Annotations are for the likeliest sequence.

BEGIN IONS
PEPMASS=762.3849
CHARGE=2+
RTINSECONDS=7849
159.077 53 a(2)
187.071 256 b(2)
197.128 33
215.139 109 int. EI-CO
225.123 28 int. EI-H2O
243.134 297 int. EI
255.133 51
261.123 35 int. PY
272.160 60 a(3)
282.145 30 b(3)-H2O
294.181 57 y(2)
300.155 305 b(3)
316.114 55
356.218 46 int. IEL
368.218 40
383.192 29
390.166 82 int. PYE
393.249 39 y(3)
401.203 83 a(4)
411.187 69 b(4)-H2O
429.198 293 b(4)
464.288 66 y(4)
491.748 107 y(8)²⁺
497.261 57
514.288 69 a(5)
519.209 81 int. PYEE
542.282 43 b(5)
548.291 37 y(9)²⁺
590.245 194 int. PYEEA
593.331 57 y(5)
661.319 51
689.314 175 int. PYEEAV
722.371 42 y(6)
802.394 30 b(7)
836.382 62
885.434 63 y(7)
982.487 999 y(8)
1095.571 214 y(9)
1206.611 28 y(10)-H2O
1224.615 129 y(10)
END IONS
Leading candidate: GEIELPYEEAVFK [very high, 99%]
Chemical formula: C71H106N14O23; Theoretical neutral mass: 1522.7555 Da; Backbone bonds with an ion: 10 of 12; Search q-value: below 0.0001; From protein: Glutamate synthase [NADPH] large chain (gltB, O67512); Protein positions: 704-716; Species: Aquifex aeolicus; Precursor neutral mass: 1522.755 Da; Order taken from the database: G1-E2, F12-K13

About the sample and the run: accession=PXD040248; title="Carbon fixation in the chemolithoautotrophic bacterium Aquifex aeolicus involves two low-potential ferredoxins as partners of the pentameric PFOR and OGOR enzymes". The sample comes from Aquifex aeolicus. The sample: strain: VF5; material: cells; medium: SME mineral medium with thiosulfate under H2/CO2; time: late exponential phase; extract: total protein extract (5% SDS), S-Trap digestion. The enzyme used for digestion was trypsin. Mass spectrometer Q Exactive, fragmentation HCD.